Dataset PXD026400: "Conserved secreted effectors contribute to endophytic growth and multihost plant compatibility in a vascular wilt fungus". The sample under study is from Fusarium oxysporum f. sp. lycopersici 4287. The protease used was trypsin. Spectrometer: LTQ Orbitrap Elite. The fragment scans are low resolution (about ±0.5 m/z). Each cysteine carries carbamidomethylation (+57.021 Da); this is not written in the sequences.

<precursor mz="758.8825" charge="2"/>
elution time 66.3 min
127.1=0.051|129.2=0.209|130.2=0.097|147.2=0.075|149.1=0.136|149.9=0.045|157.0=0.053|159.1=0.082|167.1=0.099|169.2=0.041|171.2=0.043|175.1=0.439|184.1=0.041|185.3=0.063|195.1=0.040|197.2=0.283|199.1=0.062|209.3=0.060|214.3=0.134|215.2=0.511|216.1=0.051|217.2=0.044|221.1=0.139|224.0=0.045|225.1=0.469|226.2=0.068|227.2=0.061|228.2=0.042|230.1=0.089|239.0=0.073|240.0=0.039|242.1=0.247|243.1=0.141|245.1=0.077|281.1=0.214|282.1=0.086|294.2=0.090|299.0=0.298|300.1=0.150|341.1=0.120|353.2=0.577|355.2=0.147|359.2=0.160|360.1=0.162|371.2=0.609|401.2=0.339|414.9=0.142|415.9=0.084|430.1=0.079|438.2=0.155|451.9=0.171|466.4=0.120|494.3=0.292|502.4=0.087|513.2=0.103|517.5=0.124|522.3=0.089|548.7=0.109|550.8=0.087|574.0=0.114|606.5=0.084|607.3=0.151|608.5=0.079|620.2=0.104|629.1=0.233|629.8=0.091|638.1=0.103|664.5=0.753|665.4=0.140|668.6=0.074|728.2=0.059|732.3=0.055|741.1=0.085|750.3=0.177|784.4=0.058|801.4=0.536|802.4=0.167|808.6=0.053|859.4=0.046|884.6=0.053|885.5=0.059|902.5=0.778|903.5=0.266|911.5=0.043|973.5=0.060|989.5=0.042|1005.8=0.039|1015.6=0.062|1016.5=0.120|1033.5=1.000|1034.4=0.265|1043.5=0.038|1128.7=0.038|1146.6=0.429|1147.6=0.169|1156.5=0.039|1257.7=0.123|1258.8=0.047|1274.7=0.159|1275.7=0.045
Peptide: ELQIMTHGIGFDR
Confidence: 99%
Alternatives: nothing close
Mods: none; Formula: C66H105N19O20S; Calculated mass: 1515.7504 Da; From protein: AB hydrolase-1 domain-containing protein (FOXG_02468, A0A0J9UF20); Species: Fusarium oxysporum; Precursor neutral mass: 1515.750 Da; Residues whose order the peaks leave open: E1-L2, G10-D12
Marked peaks: 175.1 y1+, 215.2 a2+, 225.1 b2-H2O+, 243.1 b2+, 353.2 b3-H2O+, 371.2 b3+, 401.2 y7++, 451.9 y8++, 466.4 b4-H2O+, 494.3 y4+, 517.5 y9++, 574.0 y10++, 607.3 y5+, 608.5 y5+ 13C, 638.1 y11++, 664.5 y6+, 665.4 y6+ 13C, 784.4 y7-NH3+, 801.4 y7+, 802.4 y7+ 13C, 884.6 y8-H2O+, 885.5 y8-NH3+, 902.5 y8+, 903.5 y8+ 13C, 1015.6 y9-H2O+, 1016.5 y9-NH3+, 1033.5 y9+, 1034.4 y9+ 13C, 1128.7 y10-H2O+, 1146.6 y10+, 1147.6 y10+ 13C, 1274.7 y11+, 1275.7 y11+ 13C